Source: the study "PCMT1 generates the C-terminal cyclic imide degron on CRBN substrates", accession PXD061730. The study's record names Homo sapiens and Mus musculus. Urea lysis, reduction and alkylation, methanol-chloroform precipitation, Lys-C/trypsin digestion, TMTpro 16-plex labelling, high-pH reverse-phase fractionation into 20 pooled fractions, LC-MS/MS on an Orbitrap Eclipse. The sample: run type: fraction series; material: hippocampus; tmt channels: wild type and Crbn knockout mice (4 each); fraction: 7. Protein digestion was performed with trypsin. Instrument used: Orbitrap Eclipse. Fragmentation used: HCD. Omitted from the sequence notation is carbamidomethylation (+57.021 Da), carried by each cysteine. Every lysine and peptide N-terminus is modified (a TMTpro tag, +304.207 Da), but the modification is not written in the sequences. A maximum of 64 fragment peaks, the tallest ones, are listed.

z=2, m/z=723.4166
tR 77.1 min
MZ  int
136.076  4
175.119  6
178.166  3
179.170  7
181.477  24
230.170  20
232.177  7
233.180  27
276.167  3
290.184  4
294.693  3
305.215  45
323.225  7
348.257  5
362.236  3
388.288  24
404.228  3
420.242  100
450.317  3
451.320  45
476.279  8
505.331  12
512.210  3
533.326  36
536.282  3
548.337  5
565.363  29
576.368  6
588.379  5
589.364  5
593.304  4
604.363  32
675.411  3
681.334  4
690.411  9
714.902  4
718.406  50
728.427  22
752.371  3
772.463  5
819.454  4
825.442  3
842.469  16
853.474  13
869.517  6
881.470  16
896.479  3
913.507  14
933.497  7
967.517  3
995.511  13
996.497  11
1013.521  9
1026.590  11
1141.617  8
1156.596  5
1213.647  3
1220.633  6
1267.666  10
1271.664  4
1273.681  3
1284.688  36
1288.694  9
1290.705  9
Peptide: DIANYNK, 0.99
Modified residues: only the fixed ones | Mass error: +1.1 ppm | Bonds covered: 6 of 6 | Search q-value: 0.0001 | Measured neutral mass: 1444.819 Da
Peak annotations: 451.320 y1+, 565.363 y2+, 728.427 y3+, 842.469 y4+, 913.507 y5+, 1026.590 y6+, 420.242 b1+, 533.326 b2+, 604.363 b3+, 718.406 b4+, 881.470 b5+, 995.511 b6+, 548.337 y2-NH3+, 825.442 y4-NH3+, 896.479 y5-NH3+, 505.331 a2+, 576.368 a3+, 690.411 a4+, 853.474 a5+, 967.517 a6+, 714.902 precursor-NH3++, 136.076 imm Y, 305.215 whole tag